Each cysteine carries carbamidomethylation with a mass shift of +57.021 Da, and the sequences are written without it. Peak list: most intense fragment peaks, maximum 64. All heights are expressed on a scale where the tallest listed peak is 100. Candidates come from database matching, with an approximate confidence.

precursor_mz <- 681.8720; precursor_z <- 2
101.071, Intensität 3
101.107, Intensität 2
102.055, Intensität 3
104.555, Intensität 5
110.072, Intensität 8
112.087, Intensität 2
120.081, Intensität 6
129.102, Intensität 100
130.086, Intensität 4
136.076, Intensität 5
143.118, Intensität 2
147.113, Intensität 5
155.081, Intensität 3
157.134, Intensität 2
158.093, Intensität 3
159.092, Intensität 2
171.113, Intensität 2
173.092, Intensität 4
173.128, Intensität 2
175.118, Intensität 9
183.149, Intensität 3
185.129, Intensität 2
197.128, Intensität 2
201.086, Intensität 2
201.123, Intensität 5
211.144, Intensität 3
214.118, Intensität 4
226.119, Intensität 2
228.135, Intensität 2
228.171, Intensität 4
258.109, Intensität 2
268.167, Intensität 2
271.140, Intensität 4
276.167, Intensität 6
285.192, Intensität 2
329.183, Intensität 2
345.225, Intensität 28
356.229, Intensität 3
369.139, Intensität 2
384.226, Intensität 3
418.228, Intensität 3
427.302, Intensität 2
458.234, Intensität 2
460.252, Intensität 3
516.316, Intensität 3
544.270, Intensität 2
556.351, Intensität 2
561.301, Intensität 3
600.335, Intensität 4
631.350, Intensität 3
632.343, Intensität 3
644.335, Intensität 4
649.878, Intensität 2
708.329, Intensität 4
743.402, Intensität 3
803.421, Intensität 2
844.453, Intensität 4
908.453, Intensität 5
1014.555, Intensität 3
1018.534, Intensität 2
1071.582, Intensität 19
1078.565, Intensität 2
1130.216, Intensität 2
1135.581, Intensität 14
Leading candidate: VKGGLTVM[Oxidation]TN[Deamidated]GIR [99%]
Chemical formula: C57H103N17O19S
Calculated monoisotopic mass: 1361.7337 Da
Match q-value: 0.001
Species: Bordetella bronchiseptica
Precursor neutral mass: 1361.729 Da
Identified fragments: 175.118 y1 | 345.225 y3 | 460.252 y4 | 561.301 y5 | 708.329 y6 | 908.453 y8 | 1078.565 y10 | 1135.581 y11 | 632.343 y12++ | 228.171 b2 | 285.192 b3 | 556.351 b6 | 1018.534 b10 | 158.093 y1-NH3 | 544.270 y5-NH3 | 644.335 y6-CH4SO | 743.402 y7-CH4SO | 844.453 y8-CH4SO | 1014.555 y10-CH4SO | 1071.582 y11-CH4SO | 211.144 b2-NH3 | 268.167 b3-NH3 | 649.878 parent-CH4SO++ | 228.135 internal-GGL | 329.183 internal-GGLT | 356.229 internal-KGGL | 101.107 K immonium | 112.087 R-NH3 immonium

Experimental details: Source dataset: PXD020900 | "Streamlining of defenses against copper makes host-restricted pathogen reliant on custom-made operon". Organism of origin: Bordetella bronchiseptica. Conditions of this sample: material: cells; medium: Stainer-Scholte medium. Proteolysis: trypsin. Measured on Q Exactive.